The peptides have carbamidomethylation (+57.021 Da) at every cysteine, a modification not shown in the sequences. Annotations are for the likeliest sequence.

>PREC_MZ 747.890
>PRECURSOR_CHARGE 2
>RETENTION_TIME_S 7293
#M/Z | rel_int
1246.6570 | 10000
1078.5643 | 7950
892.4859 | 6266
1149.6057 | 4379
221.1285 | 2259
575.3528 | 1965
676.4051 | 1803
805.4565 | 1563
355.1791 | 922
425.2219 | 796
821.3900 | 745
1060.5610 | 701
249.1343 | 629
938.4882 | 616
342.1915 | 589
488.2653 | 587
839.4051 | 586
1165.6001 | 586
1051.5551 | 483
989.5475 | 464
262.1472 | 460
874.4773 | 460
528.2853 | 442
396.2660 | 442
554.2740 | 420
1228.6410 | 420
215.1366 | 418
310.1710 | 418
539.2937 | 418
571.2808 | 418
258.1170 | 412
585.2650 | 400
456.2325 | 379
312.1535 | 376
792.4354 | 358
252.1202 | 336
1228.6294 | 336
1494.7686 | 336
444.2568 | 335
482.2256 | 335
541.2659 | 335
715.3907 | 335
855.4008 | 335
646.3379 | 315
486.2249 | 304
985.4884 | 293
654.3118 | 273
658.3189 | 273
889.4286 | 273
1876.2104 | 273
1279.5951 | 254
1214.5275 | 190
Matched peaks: y(5) (575.3528); y(6) +T (676.4051); y(7) +E (805.4565); y(8) +S (892.4859); y(9) +W (1078.5643); y(10) +A (1149.6057); y(11) +P (1246.6570); y(8)-H2O (874.4773); y(9)-H2O (1060.5610); y(11)-H2O (1228.6294); a(2) (221.1285); p (1494.7686); int PAW (355.1791)
Hits: {"TFPAWSETSILSR": "very high"}
Modified residues: none
Chemical formula: C68H103N17O21
Monoisotopic mass: 1493.7514 Da
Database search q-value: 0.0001

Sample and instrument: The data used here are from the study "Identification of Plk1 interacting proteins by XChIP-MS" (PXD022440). The biological source of the sample is Xenopus laevis. Proteins were subjected to digestion with trypsin. Instrument = TripleTOF 4600.